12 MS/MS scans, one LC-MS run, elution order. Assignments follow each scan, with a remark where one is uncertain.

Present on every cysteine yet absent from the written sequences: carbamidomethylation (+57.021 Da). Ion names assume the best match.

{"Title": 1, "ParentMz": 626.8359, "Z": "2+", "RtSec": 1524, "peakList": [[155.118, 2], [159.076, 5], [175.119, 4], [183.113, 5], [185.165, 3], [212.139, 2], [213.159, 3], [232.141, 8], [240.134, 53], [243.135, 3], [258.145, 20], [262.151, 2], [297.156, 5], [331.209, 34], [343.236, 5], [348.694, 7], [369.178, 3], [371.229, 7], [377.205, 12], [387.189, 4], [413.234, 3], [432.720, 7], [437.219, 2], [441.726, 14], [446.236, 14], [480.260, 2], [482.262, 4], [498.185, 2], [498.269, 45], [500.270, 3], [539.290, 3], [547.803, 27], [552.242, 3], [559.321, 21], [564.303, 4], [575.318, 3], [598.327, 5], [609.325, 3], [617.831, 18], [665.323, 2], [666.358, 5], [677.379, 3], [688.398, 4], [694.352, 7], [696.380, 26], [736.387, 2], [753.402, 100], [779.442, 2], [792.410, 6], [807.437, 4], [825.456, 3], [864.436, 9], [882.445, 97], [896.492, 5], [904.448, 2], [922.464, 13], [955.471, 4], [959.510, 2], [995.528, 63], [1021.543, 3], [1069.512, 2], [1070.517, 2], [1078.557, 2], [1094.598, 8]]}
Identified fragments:
  159.076 b2
  175.119 y1
  185.165 int. VL-CO
  213.159 int. VL
  232.141 y2
  240.134 b3-H2O
  243.135 int. LE
  258.145 b3
  331.209 y3
  343.236 a4
  348.694 y6²⁺
  371.229 b4
  377.205 y7²⁺
  432.720 y8-H2O²⁺
  441.726 y8²⁺
  446.236 y4
  482.262 b5-H2O
  498.269 y9²⁺
  500.270 b5
  547.803 y10²⁺
  559.321 y5
  598.327 y11²⁺
  617.831 precursor-H2O²⁺
  666.358 a7
  694.352 b7
  696.380 y6
  753.402 y7
  779.442 a8
  807.437 b8
  864.436 y8-H2O
  882.445 y8
  904.448 b9-H2O
  922.464 b9
  995.528 y9
  1078.557 b11
  1094.598 y10
Rank 1: GTVLEGHLDVGR, confident, 99%
Modifications: none; Molecular formula: C53H89N17O18; Monoisotopic mass: 1251.6571 Da; Bonds covered: 11 of 11; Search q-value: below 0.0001; Protein's organism: Ferrimicrobium acidiphilum; Order not fixed by the main ion series: none
Probable co-eluting peptide: GEGIAHIALESR, charge 2, m/z 626.84; its peaks: y2 262.151, y5 575.318, y6 688.398, y7 825.456, y8 896.492

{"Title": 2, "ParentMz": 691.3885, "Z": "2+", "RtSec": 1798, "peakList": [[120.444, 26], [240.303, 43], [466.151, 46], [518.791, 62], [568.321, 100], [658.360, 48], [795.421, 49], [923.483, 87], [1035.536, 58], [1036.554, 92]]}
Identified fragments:
  518.791 y10²⁺
  568.321 y11²⁺
  658.360 y6
  795.421 y7
  923.483 y9
  1036.554 y10
Rank 1: FVVLGAHGQLGQR, fairly confident, 90%
Modifications: none; Molecular formula: C62H100N20O16; Monoisotopic mass: 1380.7626 Da; Bonds covered: 5 of 12; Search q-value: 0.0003; Protein's organism: Ferrimicrobium acidiphilum; Order not fixed by the main ion series: F1-V2, G5-A6, G8-R13

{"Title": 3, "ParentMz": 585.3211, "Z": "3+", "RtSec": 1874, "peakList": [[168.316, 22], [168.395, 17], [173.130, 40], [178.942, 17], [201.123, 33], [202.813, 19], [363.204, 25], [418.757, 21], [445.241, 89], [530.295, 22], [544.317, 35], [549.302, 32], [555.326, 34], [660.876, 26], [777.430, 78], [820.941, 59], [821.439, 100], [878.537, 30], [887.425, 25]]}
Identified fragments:
  173.130 a2
  201.123 b2
  445.241 y4
  544.317 y5
  777.430 y15²⁺
  820.941 y16²⁺
  821.439 y16²⁺ isotope
Rank 1: LSSFTTAGKAVFVPNSK, fairly confident, 90%
Modifications: none; Molecular formula: C80H128N20O24; Monoisotopic mass: 1752.9410 Da; Bonds covered: 4 of 16; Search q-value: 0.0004; Protein's organism: Ferrimicrobium acidiphilum; Order not fixed by the main ion series: S3-F12, P14-K17

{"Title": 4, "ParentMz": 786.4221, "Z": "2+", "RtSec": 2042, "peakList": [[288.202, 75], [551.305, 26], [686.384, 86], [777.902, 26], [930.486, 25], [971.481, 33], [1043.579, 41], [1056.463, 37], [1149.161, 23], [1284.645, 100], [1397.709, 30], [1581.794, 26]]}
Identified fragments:
  288.202 y2
  686.384 y12²⁺
  777.902 precursor-NH3²⁺
  930.486 y8
  971.481 b9
  1043.579 y9
  1284.645 b12
  1397.709 b13
Rank 1: AEATRLEAELAELR, fairly confident, 90%
Modifications: none; Molecular formula: C66H114N20O24; Monoisotopic mass: 1570.8315 Da; Bonds covered: 6 of 13; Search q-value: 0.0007; Protein's organism: Ferrimicrobium acidiphilum; Order not fixed by the main ion series: A1-E2, A3-R5, E7-E9, L10-E12

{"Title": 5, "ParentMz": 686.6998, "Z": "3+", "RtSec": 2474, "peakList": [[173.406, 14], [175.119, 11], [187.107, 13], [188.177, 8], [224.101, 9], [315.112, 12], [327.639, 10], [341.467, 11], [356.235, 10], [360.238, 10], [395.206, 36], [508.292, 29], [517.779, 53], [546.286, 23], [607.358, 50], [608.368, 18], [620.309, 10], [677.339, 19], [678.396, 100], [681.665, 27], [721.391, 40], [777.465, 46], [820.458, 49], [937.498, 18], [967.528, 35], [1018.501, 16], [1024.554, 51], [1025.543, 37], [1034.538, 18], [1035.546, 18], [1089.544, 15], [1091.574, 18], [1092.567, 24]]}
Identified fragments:
  175.119 y1
  315.112 int. GPC
  395.206 y3
  508.292 y4
  517.779 y9²⁺
  546.286 y10²⁺
  607.358 y5
  678.396 y6
  721.391 b6
  777.465 y7
  820.458 b7
  937.498 y8
  967.528 b8
  1024.554 b9
  1034.538 y9
  1035.546 y9 isotope
  1091.574 y10
Rank 1: LVHELEVFGPCVAVIGYR, confident, 99%
Modifications: only the fixed ones; Molecular formula: C95H148N24O25S; Monoisotopic mass: 2057.0768 Da; Bonds covered: 11 of 17; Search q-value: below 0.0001; Protein's organism: Ferrimicrobium acidiphilum; Order not fixed by the main ion series: L1-E6, G16-Y17

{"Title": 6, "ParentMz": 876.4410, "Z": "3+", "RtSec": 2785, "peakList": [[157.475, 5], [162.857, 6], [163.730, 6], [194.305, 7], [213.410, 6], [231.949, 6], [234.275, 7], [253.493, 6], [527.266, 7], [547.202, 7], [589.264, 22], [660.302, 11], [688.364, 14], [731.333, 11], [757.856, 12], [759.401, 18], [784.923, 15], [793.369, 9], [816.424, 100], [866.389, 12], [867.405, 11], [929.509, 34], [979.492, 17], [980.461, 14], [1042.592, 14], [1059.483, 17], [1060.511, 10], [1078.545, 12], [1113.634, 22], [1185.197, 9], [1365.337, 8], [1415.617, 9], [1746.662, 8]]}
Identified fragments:
  527.266 int. PGAMVA
  589.264 b6
  660.302 b7
  688.364 y6
  731.333 b8
  759.401 y7
  784.923 y16²⁺
  816.424 y8
  929.509 y9
  1042.592 y10
  1059.483 b11
  1113.634 y11
  1415.617 b15
Rank 1: GEAM[Oxidation]AIAAEAQPGAMVALLGADLDVAR, fairly confident, 90%
Modifications: oxidation on M4; Molecular formula: C111H187N31O38S2; Monoisotopic mass: 2626.3095 Da; Bonds covered: 11 of 26; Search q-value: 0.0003; Protein's organism: Ferrimicrobium acidiphilum; Order not fixed by the main ion series: G1-I6, E9-Q11, P12-M15, D22-R27

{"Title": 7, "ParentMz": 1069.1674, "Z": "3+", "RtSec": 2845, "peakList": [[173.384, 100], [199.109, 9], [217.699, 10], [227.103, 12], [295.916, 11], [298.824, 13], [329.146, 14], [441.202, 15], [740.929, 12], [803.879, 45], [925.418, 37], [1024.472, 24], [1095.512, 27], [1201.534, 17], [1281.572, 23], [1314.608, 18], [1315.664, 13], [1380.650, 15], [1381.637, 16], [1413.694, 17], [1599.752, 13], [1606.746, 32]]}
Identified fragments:
  199.109 int. EP-CO
  227.103 int. EP
  329.146 b3
  803.879 y15²⁺
  925.418 y8
  1024.472 y9
  1095.512 y10
  1201.534 b11
  1281.572 y12
  1314.608 b12
  1380.650 y13
  1381.637 y26-H2O²⁺
  1413.694 b13
  1599.752 b15
  1606.746 y15
Rank 1: NDVPLSDM[Oxidation]IAELVGEPEVDAAVDCVGFEAK, fairly confident, 90%
Modifications: oxidation on M8; Molecular formula: C137H217N33O51S2; Monoisotopic mass: 3204.4843 Da; Bonds covered: 10 of 29; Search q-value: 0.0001; Protein's organism: Ferrimicrobium acidiphilum; Order not fixed by the main ion series: N1-V3, P4-E11, G14-E15, P16-E17, D19-A20, D23-K30

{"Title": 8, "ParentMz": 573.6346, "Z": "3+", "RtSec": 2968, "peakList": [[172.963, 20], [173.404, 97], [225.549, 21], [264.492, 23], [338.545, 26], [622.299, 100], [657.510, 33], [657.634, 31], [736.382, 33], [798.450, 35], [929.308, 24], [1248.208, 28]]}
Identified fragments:
  622.299 y6
  798.450 b8
Rank 1: SNVIEALAWLSM[Oxidation]AAAR, tentative, 60%

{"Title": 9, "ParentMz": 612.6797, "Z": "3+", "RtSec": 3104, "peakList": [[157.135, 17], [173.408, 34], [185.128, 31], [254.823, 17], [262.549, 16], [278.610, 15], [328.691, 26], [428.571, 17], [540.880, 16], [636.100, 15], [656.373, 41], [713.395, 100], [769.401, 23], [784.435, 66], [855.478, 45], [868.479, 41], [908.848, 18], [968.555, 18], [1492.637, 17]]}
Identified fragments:
  157.135 a2
  185.128 b2
  328.691 y6²⁺
  656.373 y6
  713.395 y7
  784.435 y8
  868.479 b9
  968.555 y10
Rank 1: ALAEAIEAVLAAGPAALER, fairly confident, 90%
Modifications: none; Molecular formula: C81H138N22O26; Monoisotopic mass: 1835.0153 Da; Bonds covered: 5 of 18; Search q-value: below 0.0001; Protein's organism: Ferrimicrobium acidiphilum; Order not fixed by the main ion series: A1-L2, A3-V9, L10-A11, P14-R19

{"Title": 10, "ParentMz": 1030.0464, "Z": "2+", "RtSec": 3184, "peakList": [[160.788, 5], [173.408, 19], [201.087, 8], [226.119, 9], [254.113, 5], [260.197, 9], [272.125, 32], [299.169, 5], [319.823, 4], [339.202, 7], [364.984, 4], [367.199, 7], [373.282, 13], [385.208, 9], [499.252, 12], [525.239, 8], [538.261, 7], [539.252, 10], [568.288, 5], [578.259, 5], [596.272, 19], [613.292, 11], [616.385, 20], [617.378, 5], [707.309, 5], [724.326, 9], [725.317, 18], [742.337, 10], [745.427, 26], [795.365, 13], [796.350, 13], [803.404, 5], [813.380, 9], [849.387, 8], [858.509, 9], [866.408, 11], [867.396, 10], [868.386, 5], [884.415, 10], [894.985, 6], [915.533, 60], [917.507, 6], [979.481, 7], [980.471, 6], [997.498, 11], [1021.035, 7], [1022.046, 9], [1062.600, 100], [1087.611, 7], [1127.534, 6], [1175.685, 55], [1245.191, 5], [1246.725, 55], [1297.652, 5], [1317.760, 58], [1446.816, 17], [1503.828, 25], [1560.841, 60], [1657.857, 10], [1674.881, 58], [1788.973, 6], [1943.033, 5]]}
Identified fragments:
  201.087 b2
  254.113 b3-H2O
  260.197 y2
  272.125 b3
  367.199 b4-H2O
  373.282 y3
  385.208 b4
  499.252 b5
  538.261 b6-H2O
  539.252 b6-NH3
  596.272 b7-NH3
  613.292 b7
  616.385 y5
  724.326 b8-H2O
  725.317 b8-NH3
  742.337 b8
  745.427 y6
  795.365 b9-H2O
  796.350 b9-NH3
  813.380 b9
  858.509 y7
  866.408 b10-H2O
  867.396 b10-NH3
  884.415 b10
  915.533 y8
  979.481 b11-H2O
  980.471 b11-NH3
  997.498 b11
  1021.035 precursor-H2O²⁺
  1062.600 y9
  1127.534 b12-NH3
  1175.685 y10
  1246.725 y11
  1297.652 b14-NH3
  1317.760 y12
  1446.816 y13
  1503.828 y14
  1560.841 y15
  1657.857 y16-NH3
  1674.881 y16
Rank 1: EAALNGGEAAIFGLEGWLLK, confident, 99%
Modifications: none; Molecular formula: C95H147N23O28; Monoisotopic mass: 2058.0786 Da; Bonds covered: 16 of 19; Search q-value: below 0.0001; Protein's organism: Ferrimicrobium acidiphilum; Order not fixed by the main ion series: E1-A2, G16-W17, L19-K20

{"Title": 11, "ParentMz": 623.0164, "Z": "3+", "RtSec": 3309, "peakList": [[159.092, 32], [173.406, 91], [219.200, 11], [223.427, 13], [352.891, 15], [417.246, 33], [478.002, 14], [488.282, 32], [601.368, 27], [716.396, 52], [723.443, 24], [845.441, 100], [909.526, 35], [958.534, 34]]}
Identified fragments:
  159.092 Imm-W
  417.246 y3
  488.282 y4
  601.368 y5
  716.396 y6
  723.443 b7
  845.441 y7
  909.526 b8
  958.534 y8
Rank 1: LALNPTIWIEDLAIER, fairly confident, 90%
Modifications: none; Molecular formula: C86H139N21O25; Monoisotopic mass: 1866.0251 Da; Bonds covered: 7 of 15; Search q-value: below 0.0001; Protein's organism: Ferrimicrobium acidiphilum; Order not fixed by the main ion series: L1-I7, I14-R16

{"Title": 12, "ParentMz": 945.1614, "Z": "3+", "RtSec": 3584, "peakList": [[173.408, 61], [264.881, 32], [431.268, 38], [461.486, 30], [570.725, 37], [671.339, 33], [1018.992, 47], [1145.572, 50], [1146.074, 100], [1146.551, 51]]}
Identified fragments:
  431.268 b4
  1018.992 y17²⁺
  1145.572 y20²⁺
  1146.074 y20²⁺ isotope
Rank 1: VIFALPGVPYELDDM[Oxidation]LANEVLTELR, tentative, 60%

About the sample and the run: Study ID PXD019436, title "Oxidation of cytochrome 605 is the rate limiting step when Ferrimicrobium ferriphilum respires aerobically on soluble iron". The biological material was derived from Ferrimicrobium acidiphilum DSM 19497. Recorded for this sample: strain: DSM 19497; material: cells. Protein cleavage by trypsin. These are HCD spectra acquired on Orbitrap Fusion.